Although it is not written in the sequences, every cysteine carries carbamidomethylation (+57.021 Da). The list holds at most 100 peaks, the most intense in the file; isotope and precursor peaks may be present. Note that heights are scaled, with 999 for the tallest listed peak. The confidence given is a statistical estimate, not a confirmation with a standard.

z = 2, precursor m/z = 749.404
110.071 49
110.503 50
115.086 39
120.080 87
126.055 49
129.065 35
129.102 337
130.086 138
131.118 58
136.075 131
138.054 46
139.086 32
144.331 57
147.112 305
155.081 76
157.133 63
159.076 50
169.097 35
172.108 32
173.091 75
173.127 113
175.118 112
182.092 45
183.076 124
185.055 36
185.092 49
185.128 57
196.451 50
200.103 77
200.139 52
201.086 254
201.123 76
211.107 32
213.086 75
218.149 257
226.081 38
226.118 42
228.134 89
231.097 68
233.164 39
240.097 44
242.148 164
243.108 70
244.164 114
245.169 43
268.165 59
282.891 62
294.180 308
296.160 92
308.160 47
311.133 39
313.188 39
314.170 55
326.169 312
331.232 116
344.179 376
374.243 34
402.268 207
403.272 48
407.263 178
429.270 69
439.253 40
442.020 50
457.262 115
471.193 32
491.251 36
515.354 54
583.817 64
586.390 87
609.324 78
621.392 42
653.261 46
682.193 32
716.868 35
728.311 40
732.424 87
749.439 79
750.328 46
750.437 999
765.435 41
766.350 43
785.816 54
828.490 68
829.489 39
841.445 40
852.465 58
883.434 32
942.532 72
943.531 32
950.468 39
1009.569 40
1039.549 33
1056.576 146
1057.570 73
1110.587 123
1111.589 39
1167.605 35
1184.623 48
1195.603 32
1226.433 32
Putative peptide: EALQNNNQALAIAK - 0.99
PTMs: none; Formula: C63H108N20O22; Share of listed intensity explained: 32%; Neutral mass: 1496.793 Da
Fragment matches:
* 129.102 = y1-H2O
* 130.086 = y1-NH3
* 147.112 = y1
* 173.091 = a2
* 183.076 = b2-H2O
* 200.139 = y2-H2O
* 201.086 = b2
* 201.123 = y2-NH3
* 218.149 = y2
* 296.160 = b3-H2O
* 313.188 = internal ALQ
* 314.170 = b3
* 331.232 = y3
* 402.268 = y4
* 403.272 = y4+i
* 471.193 = internal QNNN
* 515.354 = y5
* 586.390 = y6
* 766.350 = b7-H2O
* 828.490 = y8
* 829.489 = y8+i
* 942.532 = y9
* 943.531 = y9+i
* 1039.549 = y10-NH3
* 1056.576 = y10
* 1167.605 = y11-NH3
* 1184.623 = y11

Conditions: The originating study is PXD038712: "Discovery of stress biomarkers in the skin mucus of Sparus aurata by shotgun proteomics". Taxon: Sparus aurata. The sample: material: skin mucus; treatment: hypoxia. The digesting enzyme was trypsin. Acquisition instrument: Q Exactive.